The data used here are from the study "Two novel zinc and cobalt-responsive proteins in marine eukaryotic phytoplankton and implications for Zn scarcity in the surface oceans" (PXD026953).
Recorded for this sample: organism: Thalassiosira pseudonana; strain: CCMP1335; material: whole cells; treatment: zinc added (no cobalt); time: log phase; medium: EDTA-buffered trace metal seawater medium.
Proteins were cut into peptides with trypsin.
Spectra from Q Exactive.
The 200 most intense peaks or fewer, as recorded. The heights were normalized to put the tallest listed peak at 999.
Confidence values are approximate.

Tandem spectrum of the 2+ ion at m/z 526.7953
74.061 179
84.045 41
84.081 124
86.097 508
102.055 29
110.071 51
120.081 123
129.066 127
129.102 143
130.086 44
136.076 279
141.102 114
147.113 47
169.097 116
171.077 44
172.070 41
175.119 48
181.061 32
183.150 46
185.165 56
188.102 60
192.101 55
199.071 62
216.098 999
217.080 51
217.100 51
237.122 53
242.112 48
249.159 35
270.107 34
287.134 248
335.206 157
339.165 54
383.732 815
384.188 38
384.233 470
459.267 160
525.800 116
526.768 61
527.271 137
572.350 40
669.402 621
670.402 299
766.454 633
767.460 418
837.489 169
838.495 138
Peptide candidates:
* TNAPPIGLNR: very high
PTMs: none | Chemical formula: C45H77N15O14 | Calculated monoisotopic mass: 1051.5774 Da | Protein match: RL18, ribosomal protein 18, 60S large ribosomal subunit (RL18, B5YMU6) | Position in protein: 59-68 | Precursor neutral mass: 1051.576 Da | Residues the ladder does not order: T1-N2, G7-N9
Ions assigned:
* 175.119 = y1
* 459.267 = y4
* 572.350 = y5
* 669.402 = y6
* 335.206 = y6²⁺
* 766.454 = y7
* 383.732 = y7²⁺
* 837.489 = y8
* 216.098 = b2
* 287.134 = b3
* 384.188 = b4
* 384.233 = y3-H2O
* 199.071 = b2-NH3
* 270.107 = b3-NH3
* 74.061 = a1
* 188.102 = a2
* 141.102 = internal AP-CO
* 169.097 = internal AP
* 86.097 = imm L/I
* 217.100 = b2 M+1
* 670.402 = y6 M+1
* 767.460 = y7 M+1
* 838.495 = y8 M+1